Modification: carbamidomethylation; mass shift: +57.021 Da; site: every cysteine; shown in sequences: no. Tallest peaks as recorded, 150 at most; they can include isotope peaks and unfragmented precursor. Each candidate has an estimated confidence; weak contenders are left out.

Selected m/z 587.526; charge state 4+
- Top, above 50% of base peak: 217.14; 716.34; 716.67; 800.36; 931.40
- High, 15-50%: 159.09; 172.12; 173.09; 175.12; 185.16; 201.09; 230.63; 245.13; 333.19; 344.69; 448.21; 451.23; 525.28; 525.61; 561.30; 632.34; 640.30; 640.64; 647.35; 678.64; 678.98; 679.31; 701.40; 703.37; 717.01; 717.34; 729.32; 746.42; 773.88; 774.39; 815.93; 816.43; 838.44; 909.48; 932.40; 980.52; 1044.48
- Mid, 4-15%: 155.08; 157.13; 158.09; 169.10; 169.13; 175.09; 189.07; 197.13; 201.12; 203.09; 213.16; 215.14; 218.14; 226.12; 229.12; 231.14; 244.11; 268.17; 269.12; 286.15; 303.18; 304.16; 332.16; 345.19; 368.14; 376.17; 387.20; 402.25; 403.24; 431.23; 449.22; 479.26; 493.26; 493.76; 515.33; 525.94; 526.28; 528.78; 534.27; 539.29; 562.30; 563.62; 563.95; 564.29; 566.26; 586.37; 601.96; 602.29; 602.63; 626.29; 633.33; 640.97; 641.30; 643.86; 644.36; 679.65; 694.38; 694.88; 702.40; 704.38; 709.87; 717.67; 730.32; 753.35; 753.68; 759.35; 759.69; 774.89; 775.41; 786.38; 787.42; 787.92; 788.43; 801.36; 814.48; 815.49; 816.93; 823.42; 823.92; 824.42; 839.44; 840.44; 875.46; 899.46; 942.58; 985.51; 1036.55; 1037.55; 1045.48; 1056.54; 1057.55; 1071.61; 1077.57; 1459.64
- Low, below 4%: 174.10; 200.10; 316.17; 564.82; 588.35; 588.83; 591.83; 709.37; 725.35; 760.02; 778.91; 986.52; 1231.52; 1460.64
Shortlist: {"AELDDDDCRELVLDIDRER": 0.99}
Monoisotopic mass: 2346.0758 Da
Backbone bonds with an ion: 12 of 18
From protein: site-specific DNA-methyltransferase (adenine-specific) (hsdM, Q5LPW6)
Species: Ruegeria pomeroyi
Residues whose order the peaks leave open: C8-E10, L11-D14, I15-D16
What each peak is:
y17+++: 716.34
y17+++ M+1: 716.67
a2+: 173.09
y1+: 175.12
y5++: 344.69
b2+: 201.09
y16+++: 678.64
y16+++ M+1: 678.98
y17+++ M+2: 717.01
y12+++: 525.28
y15+++: 640.30
y3++: 230.63
y12+++ M+1: 525.61
y16+++ M+2: 679.31
y15+++ M+1: 640.64
y17+++ M+3: 717.34
y14+++: 601.96
y5++ M+1: 345.19
y15+++ M+2: 640.97
y12+++ M+2: 525.94
y13+++: 563.62
y14+++ M+1: 602.29
y13+++ M+1: 563.95
y16+++ M+3: 679.65
y14+++ M+2: 602.63
y13+++ M+2: 564.29
y15+++ M+3: 641.30
y18+++: 759.35
y2-H2O+: 286.15
y18+++ M+1: 759.69
y1-NH3+: 158.09
y2+: 304.16
y3++ M+1: 231.14
y6-NH3+: 786.38
y7-NH3+: 899.46
y12+++ M+3: 526.28
y9++: 564.82
y18+++ M+2: 760.02
a2+ M+1: 174.10
Probably mixed in: MGWTSQEKLDAIVQR [z=3] - b2+ 189.07, y2+ 303.18, y3+ 402.25, y4+ 515.33, y5+ 586.37, y6+ 701.40, y7+ 814.48, y8+ 942.58, y9+ 1071.61

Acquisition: Species listed for the study: Alteromonas macleodii and Ruegeria pomeroyi DSS-3. The peptides come from proteins digested with trypsin. Run on Orbitrap Fusion.